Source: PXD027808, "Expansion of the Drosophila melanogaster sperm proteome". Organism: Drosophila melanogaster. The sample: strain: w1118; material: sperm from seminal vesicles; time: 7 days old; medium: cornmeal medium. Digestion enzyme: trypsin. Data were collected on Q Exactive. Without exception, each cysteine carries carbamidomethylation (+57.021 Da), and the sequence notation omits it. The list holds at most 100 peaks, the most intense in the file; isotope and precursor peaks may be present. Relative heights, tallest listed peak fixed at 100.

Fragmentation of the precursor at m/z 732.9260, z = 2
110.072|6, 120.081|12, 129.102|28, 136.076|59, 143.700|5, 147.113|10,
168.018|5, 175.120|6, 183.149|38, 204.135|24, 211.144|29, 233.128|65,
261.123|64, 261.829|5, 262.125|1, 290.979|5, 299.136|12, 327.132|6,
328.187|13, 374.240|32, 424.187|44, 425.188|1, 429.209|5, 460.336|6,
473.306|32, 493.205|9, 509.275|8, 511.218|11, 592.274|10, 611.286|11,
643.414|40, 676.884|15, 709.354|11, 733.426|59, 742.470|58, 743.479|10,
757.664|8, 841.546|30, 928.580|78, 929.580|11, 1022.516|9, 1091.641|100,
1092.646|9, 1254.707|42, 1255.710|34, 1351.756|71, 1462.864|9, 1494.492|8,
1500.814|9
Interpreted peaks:
  147.113 y1
  204.135 y2
  374.240 y4
  473.306 y5
  643.414 y7
  742.470 y8
  841.546 y9
  928.580 y10
  1091.641 y11
  1254.707 y12
  1351.756 y13
  211.144 b2
  129.102 y1-H2O
  183.149 a2
  233.128 int. PY-CO
  261.123 int. PY
  299.136 int. YY-CO
  327.132 int. YY
  424.187 int. PYY
  511.218 int. PYYS
  709.354 int. PYYSVV
  136.076 imm Y
  262.125 int. PY isotope
  425.188 int. PYY isotope
  743.479 y8 isotope
  929.580 y10 isotope
  1092.646 y11 isotope
  1255.710 y12 isotope
Matches:
- IPYYSVVAVVGLGK 99%
Modifications: none
Chemical formula: C71H113N15O18
Bonds covered: 11 of 13
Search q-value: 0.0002
Organism: Drosophila melanogaster
Observed mass: 1463.837 Da
Residues the ladder does not order: A8-V9, G11-L12